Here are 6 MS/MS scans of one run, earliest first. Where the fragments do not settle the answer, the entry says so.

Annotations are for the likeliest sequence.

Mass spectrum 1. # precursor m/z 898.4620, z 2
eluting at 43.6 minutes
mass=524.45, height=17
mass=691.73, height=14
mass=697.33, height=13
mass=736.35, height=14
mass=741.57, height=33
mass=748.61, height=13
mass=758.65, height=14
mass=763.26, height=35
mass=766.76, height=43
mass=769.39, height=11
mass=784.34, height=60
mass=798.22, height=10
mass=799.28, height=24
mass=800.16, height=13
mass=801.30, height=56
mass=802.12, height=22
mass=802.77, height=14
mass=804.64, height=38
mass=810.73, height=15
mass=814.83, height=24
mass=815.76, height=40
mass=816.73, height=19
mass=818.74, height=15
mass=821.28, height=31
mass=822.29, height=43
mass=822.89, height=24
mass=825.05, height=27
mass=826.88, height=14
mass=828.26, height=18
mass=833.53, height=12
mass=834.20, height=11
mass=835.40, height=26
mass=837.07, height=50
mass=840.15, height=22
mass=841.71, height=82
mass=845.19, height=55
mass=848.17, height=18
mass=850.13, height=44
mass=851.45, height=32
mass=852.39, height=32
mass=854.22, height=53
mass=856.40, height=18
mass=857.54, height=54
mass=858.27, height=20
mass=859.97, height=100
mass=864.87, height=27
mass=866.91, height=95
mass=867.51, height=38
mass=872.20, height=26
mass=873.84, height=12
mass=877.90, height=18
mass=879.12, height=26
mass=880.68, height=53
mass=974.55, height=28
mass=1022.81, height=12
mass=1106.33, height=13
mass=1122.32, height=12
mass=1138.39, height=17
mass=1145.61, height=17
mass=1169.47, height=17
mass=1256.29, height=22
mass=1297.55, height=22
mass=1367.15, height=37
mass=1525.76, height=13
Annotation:
748.61,y12^2
784.34,b5
1169.47,b8
1297.55,b9
Potential peptides: {"(tmt)-AEPEQQQQ(deam)QPVQR": "20%", "(tmt)-AEPEQQQ(deam)QQPVQR": "5%", "other": "75%"}
Too few site-determining ions to place the modification firmly.

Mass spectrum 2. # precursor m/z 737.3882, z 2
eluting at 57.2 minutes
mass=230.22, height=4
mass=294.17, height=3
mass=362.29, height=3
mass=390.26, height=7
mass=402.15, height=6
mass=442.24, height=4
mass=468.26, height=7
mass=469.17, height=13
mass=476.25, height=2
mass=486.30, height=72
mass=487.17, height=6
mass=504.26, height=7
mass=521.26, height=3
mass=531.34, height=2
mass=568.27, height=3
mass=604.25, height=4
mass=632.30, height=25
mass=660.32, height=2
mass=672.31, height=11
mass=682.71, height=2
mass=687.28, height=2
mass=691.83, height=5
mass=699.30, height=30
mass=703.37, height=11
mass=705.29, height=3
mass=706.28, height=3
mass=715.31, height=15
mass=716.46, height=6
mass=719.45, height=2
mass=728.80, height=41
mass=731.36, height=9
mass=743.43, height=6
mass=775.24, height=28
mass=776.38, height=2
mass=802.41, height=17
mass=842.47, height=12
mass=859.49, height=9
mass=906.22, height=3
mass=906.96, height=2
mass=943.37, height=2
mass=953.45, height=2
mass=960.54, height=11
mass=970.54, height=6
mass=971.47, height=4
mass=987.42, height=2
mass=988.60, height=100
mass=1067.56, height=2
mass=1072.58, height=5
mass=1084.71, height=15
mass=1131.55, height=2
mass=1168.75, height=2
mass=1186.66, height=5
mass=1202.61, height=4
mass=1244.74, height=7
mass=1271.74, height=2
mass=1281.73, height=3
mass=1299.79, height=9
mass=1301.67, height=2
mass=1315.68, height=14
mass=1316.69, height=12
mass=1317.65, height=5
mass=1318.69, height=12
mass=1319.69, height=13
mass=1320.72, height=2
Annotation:
362.29,a1
390.26,b1
468.26,y4-H2O
476.25,a2
486.30,y4
504.26,b2
604.25,a3
632.30,b3
672.31,y6
703.37,a4
728.80,p-H2O^2
731.36,b4
743.43,y7
802.41,b5
842.47,y8
859.49,b6
953.45,y9-NH3
960.54,a7
988.60,b7
1084.71,y10
1186.66,b9
1271.74,a10
1281.73,b10-H2O
1299.79,b10
Potential peptides: {"(tmt)-C(cam)NQVAGEPTIR": "99%"}
Share of listed intensity explained: 61%

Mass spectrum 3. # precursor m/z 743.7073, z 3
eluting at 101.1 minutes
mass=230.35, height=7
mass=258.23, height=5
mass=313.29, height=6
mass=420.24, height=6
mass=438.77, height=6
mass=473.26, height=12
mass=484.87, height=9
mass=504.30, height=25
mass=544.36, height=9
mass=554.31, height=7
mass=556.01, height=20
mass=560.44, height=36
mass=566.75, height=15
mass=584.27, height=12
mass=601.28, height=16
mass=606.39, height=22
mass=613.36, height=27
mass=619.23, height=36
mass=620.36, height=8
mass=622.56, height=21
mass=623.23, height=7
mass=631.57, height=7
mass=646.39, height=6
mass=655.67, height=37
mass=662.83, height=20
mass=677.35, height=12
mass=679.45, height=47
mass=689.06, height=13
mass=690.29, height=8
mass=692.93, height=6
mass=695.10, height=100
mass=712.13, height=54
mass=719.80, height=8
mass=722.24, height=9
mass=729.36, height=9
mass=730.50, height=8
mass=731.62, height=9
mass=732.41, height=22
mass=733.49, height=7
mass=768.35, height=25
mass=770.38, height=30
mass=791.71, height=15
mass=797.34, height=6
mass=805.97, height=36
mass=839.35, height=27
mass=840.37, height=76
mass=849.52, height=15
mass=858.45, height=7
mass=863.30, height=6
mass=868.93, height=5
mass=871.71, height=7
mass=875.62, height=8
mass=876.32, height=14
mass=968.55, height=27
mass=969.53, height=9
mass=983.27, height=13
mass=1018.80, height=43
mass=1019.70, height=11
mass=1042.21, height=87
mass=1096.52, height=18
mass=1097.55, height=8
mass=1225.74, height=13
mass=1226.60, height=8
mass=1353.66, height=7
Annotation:
420.24,b5^2
438.77,y6^2
484.87,b6^2
504.30,y2
601.28,y3-H2O
613.36,b8^2
619.23,y3
620.36,y3 isotope
631.57,y9^2
677.35,b9^2
729.36,y5-H2O
731.62,y11^2
768.35,b4
770.38,b11^2
805.97,b12^2
839.35,b5
858.45,y6-H2O
863.30,b13^2
876.32,y6
968.55,b6
969.53,b6 isotope
1042.21,b14^2
1096.52,b7
1097.55,b7 isotope
1225.74,b8
1226.60,b8 isotope
1353.66,b9
Potential peptides: {"(tmt)-YFN(deam)IAEQEQEGADK(tmt)Q": "95%"}
Share of listed intensity explained: 40%

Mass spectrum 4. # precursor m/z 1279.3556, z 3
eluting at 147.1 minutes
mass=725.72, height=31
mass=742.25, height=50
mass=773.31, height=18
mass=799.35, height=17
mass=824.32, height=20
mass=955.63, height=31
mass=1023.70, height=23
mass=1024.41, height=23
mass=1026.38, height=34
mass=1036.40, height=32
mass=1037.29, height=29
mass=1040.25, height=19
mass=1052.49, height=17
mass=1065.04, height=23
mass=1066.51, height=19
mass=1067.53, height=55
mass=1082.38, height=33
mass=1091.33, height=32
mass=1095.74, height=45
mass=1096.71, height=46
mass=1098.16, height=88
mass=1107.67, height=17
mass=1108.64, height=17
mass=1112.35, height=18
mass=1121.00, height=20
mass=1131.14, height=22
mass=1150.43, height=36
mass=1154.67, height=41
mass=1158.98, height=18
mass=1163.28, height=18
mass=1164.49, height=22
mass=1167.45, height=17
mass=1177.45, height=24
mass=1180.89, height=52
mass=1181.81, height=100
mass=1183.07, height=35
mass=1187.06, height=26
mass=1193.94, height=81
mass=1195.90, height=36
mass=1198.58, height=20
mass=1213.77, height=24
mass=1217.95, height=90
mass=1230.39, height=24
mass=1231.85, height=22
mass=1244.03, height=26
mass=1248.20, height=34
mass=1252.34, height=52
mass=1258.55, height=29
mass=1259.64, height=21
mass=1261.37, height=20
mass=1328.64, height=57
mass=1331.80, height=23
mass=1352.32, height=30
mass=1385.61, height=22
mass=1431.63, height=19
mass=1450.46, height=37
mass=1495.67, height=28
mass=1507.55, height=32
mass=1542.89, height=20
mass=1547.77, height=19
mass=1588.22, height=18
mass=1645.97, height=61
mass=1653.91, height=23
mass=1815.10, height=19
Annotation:
725.72,b11^2
742.25,b4
1067.53,b7
1095.74,y18^2
1107.67,y8
1180.89,b8
1193.94,y20^2
1244.03,y21^2
1328.64,y23^2
1495.67,y11
1547.77,y27^2
1645.97,b13
Potential peptides: {"(tmt)-FHEVPEVIPATPVPAQTPVTQM(ox)LIDSGLMDK(tmt) at M+1": "30%", "other": "70%"}

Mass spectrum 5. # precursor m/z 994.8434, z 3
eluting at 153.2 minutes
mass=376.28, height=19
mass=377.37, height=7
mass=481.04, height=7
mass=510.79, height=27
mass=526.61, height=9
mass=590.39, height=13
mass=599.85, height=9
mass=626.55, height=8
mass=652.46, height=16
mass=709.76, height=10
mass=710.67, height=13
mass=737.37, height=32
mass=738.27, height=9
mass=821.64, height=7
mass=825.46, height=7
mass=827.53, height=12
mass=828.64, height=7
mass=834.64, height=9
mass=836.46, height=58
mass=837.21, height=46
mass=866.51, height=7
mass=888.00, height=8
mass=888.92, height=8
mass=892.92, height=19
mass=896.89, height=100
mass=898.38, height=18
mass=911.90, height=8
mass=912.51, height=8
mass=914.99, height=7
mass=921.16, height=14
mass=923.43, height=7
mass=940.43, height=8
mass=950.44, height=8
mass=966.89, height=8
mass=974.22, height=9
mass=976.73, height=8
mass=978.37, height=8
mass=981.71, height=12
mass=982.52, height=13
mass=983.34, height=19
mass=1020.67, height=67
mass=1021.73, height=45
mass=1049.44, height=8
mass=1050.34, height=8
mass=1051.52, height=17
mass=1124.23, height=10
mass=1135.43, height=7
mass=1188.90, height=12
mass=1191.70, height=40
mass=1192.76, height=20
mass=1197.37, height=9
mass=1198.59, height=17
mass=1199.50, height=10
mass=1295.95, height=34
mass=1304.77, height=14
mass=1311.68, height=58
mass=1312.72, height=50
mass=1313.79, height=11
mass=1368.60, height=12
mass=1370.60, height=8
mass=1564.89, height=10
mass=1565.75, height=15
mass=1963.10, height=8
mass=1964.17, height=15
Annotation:
376.28,y1
377.37,y1 isotope
510.79,y7^2
590.39,y3
599.85,b8^2
709.76,y11^2
737.37,y4
738.27,y4 isotope
827.53,y14-H2O^2
836.46,y14^2
866.51,y5
892.92,y15^2
896.89,b14^2
923.43,y6
966.89,y16^2
1020.67,y7
1021.73,y7 isotope
1051.52,b7
1191.70,y9
1192.76,y9 isotope
1197.37,b20^2
1198.59,b8
1199.50,b8 isotope
1304.77,y10
1311.68,y22^2 or b9
1368.60,b10
1564.89,b12
1963.10,b16
Potential peptides: {"(tmt)-MMNNTN(deam)DFIGPVNLGNPGEFTIK(tmt)": "50%", "(tmt)-MMNN(deam)TNDFIGPVNLGNPGEFTIK(tmt)": "25%", "(tmt)-MMN(deam)NTNDFIGPVNLGNPGEFTIK(tmt)": "20%"}
Too few site-determining ions to place the modification firmly.

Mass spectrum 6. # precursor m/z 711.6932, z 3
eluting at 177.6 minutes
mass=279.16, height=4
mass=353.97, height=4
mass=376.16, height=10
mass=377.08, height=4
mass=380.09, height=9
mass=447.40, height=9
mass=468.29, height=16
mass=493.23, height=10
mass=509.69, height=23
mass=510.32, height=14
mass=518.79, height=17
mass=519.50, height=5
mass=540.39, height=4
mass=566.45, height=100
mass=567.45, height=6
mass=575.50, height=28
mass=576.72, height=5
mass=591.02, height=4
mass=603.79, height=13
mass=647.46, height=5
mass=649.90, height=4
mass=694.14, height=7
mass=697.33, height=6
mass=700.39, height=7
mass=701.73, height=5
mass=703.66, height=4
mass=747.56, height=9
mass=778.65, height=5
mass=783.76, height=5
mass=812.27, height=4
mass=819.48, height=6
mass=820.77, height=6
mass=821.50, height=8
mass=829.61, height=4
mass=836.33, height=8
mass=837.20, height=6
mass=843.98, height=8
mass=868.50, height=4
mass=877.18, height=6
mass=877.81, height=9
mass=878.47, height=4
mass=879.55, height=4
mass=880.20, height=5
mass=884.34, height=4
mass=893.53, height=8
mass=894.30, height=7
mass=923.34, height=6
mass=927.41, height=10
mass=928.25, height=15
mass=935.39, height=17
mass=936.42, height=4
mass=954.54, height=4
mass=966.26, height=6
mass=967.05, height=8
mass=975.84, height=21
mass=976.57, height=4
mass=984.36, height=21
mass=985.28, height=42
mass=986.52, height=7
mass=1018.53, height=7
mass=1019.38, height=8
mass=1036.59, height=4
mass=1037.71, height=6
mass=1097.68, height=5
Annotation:
279.16,y2
380.09,y3
468.29,b6^2
493.23,y4
518.79,b7^2
566.45,b8-H2O^2
575.50,b8^2
603.79,b9^2
697.33,y6
747.56,b12^2
812.27,y7
836.33,b5
877.81,b14^2
927.41,y8
928.25,b15^2
935.39,b6
936.42,b6 isotope
984.36,y9
1018.53,b7-H2O
1036.59,b7
Potential peptides: {"(tmt)-NDYTLVTIGDDGFLTLM(ox)": "90%"}
Share of listed intensity explained: 49%

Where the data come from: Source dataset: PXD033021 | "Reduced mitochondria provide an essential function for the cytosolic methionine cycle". Taxonomy: Paratrimastix pyriformis. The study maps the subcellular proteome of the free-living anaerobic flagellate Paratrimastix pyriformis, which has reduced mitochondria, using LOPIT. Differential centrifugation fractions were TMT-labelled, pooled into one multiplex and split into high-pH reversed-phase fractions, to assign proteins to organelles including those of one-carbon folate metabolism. Conditions of this sample: material: cells; tmt channels: differential centrifugation subcellular fractions (LOPIT). Digestion protease: trypsin. Spectra were recorded on Orbitrap Fusion using CID fragmentation. Low-resolution MS/MS; allow 0.5 m/z on fragment masses.